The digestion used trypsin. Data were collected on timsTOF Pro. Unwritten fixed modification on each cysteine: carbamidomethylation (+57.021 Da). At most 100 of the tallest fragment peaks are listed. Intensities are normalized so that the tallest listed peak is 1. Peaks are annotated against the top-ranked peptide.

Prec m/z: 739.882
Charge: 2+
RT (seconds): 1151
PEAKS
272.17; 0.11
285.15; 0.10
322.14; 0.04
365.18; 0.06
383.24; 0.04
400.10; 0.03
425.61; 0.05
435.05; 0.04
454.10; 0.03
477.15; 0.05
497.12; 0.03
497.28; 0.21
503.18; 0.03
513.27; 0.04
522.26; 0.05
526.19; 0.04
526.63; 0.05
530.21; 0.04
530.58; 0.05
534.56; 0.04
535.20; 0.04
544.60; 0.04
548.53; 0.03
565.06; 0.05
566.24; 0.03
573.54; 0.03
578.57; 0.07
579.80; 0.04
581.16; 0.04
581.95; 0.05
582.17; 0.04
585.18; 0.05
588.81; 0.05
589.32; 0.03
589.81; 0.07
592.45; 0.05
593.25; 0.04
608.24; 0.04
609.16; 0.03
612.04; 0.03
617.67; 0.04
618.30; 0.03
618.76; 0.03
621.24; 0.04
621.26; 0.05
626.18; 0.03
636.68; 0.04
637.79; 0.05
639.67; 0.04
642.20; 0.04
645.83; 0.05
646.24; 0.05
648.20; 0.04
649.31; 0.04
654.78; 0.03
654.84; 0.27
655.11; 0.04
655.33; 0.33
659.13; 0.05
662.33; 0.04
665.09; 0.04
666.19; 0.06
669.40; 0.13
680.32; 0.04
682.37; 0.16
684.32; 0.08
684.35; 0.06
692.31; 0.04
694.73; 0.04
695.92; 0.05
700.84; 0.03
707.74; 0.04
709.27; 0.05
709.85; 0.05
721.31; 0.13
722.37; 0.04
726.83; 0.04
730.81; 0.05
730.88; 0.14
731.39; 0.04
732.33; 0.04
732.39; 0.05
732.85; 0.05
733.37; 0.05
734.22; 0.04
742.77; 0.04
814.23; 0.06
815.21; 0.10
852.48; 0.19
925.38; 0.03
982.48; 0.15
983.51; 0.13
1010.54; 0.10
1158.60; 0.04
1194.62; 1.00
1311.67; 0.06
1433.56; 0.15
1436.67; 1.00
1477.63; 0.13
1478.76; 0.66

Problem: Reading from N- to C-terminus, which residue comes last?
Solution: Arginine (R)

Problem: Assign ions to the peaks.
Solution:
- y2 +PR, 272.17
- y5 +PGA, 497.28
- y7 +GQ, 682.37
- y9 +GL, 852.48
- y11 +GT, 1010.54
- y13 +PS, 1194.62
- y14(2+) +N, 654.84
- b3 +AVN, 285.15
- b8, 684.32
- b11 +LGQ, 982.48
- y13-H2O(2+), 588.81
- y14-H2O(2+), 645.83
- b4-NH3, 365.18
- parent-H2O(2+), 730.88
- parent, 1478.76

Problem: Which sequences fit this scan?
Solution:
  AVNPSGTGLGQPGAPR 0.90

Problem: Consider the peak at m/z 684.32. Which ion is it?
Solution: m/z 684.32: b8, the first 8 residues (AVNPSGTG), charge 1+.

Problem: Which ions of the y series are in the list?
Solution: y2, y5, y7, y9, y11, y13 and y14.

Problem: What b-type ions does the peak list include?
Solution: b3, b8 and b11.

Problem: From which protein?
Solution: TonB-dependent receptor (CCNA_00210, A0A0H3C4Q2), residues 778 to 793.